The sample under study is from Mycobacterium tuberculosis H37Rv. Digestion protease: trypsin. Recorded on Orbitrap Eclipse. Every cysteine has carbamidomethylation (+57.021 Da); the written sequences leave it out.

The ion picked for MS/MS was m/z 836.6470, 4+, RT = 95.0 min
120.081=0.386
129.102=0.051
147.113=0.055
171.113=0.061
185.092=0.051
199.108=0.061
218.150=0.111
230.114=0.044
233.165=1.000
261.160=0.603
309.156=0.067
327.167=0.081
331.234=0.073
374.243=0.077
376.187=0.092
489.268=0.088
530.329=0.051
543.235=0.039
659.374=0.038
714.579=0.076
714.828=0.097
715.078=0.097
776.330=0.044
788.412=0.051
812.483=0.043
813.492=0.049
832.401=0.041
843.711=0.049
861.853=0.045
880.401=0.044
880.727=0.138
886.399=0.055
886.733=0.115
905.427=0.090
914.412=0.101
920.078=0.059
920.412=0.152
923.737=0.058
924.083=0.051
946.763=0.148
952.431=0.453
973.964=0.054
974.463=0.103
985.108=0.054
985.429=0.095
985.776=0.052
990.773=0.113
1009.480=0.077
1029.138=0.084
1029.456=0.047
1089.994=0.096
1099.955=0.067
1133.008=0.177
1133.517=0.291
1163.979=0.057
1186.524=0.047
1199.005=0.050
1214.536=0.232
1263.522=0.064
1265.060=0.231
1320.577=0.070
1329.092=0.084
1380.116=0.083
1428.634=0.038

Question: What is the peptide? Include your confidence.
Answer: LFLDPTQTYSCAHFEREDMTLEEAQIAK, 0.99

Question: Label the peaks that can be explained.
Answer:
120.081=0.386 [F immonium]
129.102=0.051 [y1-H2O]
147.113=0.055 [y1]
171.113=0.061 [internal PT-CO]
185.092=0.051 [?]
199.108=0.061 [internal PT]
218.150=0.111 [y2]
230.114=0.044 [internal TQ]
233.165=1.000 [a2]
261.160=0.603 [b2]
309.156=0.067 [internal PTQ-H2O]
327.167=0.081 [internal PTQ]
331.234=0.073 [y3]
374.243=0.077 [b3]
376.187=0.092 [internal FLD]
489.268=0.088 [b4]
530.329=0.051 [y5]
543.235=0.039 [?]
659.374=0.038 [y6]
714.579=0.076 [?]
714.828=0.097 [?]
715.078=0.097 [?]
776.330=0.044 [?]
788.412=0.051 [y7]
812.483=0.043 [?]
813.492=0.049 [?]
832.401=0.041 [p-NH3(4+)]
843.711=0.049 [y21(3+)]
861.853=0.045 [?]
880.401=0.044 [?]
880.727=0.138 [?]
886.399=0.055 [y22(3+)]
886.733=0.115 [y22(3+) M+1]
905.427=0.090 [y15(2+)]
914.412=0.101 [?]
920.078=0.059 [y23(3+)]
920.412=0.152 [y23(3+) M+1]
923.737=0.058 [?]
924.083=0.051 [?]
946.763=0.148 [?]
952.431=0.453 [y24(3+)]
973.964=0.054 [y16(2+)]
974.463=0.103 [y16(2+) M+1]
985.108=0.054 [?]
985.429=0.095 [?]
985.776=0.052 [?]
990.773=0.113 [y25(3+)]
1009.480=0.077 [y17(2+)]
1029.138=0.084 [?]
1029.456=0.047 [?]
1089.994=0.096 [?]
1099.955=0.067 [?]
1133.008=0.177 [y19(2+)]
1133.517=0.291 [y19(2+) M+1]
1163.979=0.057 [?]
1186.524=0.047 [?]
1199.005=0.050 [?]
1214.536=0.232 [y20(2+)]
1263.522=0.064 [?]
1265.060=0.231 [y21(2+)]
1320.577=0.070 [y22-NH3(2+)]
1329.092=0.084 [y22(2+)]
1380.116=0.083 [?]
1428.634=0.038 [?]